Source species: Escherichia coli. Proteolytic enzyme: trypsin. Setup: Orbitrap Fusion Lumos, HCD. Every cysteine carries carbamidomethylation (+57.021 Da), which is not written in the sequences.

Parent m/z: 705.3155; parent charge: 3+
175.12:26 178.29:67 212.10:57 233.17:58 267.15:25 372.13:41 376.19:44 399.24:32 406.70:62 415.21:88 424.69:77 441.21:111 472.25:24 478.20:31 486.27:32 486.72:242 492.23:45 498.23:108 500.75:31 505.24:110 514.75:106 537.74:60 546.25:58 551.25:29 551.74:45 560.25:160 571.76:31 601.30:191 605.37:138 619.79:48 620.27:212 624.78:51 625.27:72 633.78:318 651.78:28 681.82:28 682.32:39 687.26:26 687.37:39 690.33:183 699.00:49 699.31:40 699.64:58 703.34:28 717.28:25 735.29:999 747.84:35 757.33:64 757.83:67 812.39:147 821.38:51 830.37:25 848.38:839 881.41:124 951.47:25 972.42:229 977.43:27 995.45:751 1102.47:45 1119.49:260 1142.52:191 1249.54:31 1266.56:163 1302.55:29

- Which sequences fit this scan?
  KAAQSDPNCFFIDDENSR (99%)

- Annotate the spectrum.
  175.12 (y1), 212.10 (int. PN), 372.13 (int. PNC), 376.19 (y3), 399.24 (b4), 406.70 (b8++), 424.69 (y7++), 478.20 (b9-NH3++), 486.27 (b5), 486.72 (b9++), 498.23 (y8++), 505.24 (y4), 551.25 (b10-H2O++), 551.74 (b10-NH3++), 560.25 (b10++), 571.76 (y9++), 601.30 (b6), 620.27 (y5), 624.78 (b11-H2O++), 625.27 (b11-NH3++), 633.78 (b11++), 651.78 (y10++), 681.82 (b12-NH3++), 682.32 (b12-NH3++ isotope), 690.33 (b12++), 699.31 (precursor-H2O+++), 699.64 (precursor-NH3+++), 717.28 (y6-H2O), 735.29 (y6), 747.84 (b13++), 757.33 (y12++), 757.83 (y12++ isotope), 812.39 (b8), 830.37 (y7-H2O), 848.38 (y7), 972.42 (b9), 977.43 (y8-H2O), 995.45 (y8), 1102.47 (b10-NH3), 1119.49 (b10), 1142.52 (y9), 1249.54 (b11-NH3), 1266.56 (b11), 1302.55 (y10)

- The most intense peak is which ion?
  The ion at m/z 735.29 is y6, corresponding to the last 6 residues (DDENSR), charge 1+.

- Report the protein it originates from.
  D-serine dehydratase (dsdA, Q8XCK5), residues 225 to 242.